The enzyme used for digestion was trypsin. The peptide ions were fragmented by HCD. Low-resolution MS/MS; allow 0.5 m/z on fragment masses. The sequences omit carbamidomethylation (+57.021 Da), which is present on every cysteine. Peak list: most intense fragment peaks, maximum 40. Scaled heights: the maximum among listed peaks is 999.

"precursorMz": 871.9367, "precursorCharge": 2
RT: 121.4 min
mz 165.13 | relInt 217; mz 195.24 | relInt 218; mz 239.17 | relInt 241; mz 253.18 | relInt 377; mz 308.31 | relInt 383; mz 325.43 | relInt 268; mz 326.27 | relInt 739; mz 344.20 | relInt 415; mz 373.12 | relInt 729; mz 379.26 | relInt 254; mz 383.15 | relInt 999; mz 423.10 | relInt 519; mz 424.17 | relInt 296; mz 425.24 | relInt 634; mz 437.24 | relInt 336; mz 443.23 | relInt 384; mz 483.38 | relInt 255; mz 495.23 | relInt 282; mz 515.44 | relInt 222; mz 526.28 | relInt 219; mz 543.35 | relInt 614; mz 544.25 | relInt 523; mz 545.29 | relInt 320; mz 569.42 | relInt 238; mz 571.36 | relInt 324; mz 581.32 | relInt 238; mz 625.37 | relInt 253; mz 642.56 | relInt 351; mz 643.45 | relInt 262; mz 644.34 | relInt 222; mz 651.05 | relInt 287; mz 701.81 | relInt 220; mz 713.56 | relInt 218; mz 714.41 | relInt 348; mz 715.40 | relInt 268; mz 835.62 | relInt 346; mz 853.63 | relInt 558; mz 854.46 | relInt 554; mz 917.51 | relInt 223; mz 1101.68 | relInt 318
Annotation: 526.28 is y5; 917.51 is y8 +DYI; 1101.68 is y10 +AI; 651.05 is y12++ +QA; 344.20 is b3 +(+27.99)-ITT; 443.23 is b4 +V; 571.36 is b5 +Q; 642.56 is b6 +A; 713.56 is b7 +A; 326.27 is b3-H2O; 425.24 is b4-H2O; 625.37 is b6-NH3; 543.35 is a5
Ranking: {"(+27.99)-ITTVQAAIDYINGHQA": "toss-up"}
Precursor neutral mass: 1741.859 Da